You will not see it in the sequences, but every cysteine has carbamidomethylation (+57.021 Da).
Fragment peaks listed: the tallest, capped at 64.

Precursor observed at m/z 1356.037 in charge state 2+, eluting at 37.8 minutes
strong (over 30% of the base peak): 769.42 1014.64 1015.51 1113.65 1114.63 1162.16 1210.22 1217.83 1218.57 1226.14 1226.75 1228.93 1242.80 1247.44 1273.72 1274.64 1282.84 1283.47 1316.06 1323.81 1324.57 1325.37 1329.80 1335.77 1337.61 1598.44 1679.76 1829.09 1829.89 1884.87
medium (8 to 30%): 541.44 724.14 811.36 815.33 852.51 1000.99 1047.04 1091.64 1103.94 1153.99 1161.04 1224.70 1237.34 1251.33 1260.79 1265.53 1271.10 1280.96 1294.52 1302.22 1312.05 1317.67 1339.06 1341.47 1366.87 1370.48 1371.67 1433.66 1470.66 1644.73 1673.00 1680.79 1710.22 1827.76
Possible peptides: {"MLDM[Oxidation]FDDNDDIQEVWHNWNEE": "weak", "M[Oxidation]LDMFDDNDDIQEVWHNWNEE": "very weak"}
Observed mass: 2710.059 Da
Annotation, taking the likeliest candidate:
1014.64	y7
1679.76	b14-H2O
1113.65	y8 or b9
1282.84	b20 2+
1242.80	y9
769.42	b6
1224.70	y9-H2O
1341.47	b11
811.36	y6-NH3
1827.76	y14

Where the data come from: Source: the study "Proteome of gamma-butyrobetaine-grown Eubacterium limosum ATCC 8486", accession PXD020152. The biological material was derived from Eubacterium limosum. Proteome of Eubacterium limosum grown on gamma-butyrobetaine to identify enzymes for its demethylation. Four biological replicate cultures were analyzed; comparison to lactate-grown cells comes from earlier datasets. Conditions of this sample: strain: ATCC 8486; genome: CP019962.1; material: cells; treatment: gamma-butyrobetaine as growth substrate; dose: 50 mM; medium: defined anaerobic low salt medium. The digest was prepared with trypsin. Instrument: Orbitrap Fusion. Fragment m/z values are accurate only to about 0.5.